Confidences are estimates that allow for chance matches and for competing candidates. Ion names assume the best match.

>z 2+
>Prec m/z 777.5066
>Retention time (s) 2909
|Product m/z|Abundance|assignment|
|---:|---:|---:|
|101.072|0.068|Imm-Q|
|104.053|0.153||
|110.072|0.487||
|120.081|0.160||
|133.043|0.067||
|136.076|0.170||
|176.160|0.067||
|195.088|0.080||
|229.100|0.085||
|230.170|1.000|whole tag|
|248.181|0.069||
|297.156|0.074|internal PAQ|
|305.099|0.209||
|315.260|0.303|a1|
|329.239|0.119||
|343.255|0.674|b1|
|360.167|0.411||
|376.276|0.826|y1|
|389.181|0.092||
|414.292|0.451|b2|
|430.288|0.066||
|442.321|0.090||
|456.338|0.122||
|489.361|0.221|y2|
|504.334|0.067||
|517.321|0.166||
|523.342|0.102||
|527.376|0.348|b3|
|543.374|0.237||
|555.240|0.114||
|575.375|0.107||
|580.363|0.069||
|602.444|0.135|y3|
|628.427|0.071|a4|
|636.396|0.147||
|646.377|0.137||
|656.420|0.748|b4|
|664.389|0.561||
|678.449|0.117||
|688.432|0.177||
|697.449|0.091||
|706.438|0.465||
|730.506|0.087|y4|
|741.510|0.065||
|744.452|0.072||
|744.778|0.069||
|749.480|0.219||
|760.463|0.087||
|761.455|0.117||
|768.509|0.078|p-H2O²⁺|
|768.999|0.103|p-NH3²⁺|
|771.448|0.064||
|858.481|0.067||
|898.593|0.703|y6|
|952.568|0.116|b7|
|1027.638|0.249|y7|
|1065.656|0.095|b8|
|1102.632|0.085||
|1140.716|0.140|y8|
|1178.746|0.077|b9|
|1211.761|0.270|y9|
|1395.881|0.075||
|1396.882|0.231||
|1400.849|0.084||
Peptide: (tmt)-IAIEPAQLLK(tmt) (99%)
PTMs: a TMT 6/10/11-plex tag on the N-terminus and a TMT 6/10/11-plex tag on K10 | Calculated mass: 1552.9958 Da | Error: +1.8 ppm | Explained intensity: 52% | Bonds covered: 8 of 9 | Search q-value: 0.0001 | Stretches of unproven order: P5-A6

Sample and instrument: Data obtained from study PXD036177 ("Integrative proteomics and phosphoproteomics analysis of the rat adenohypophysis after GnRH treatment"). The sample was obtained from Rattus norvegicus. Recorded for this sample: material: adenohypophysis; multiplexed conditions: negative control and GnRH (gonadorelin) treated. Enzyme used for proteolysis: trypsin. Acquisition details: instrument Q Exactive HF, fragmentation HCD.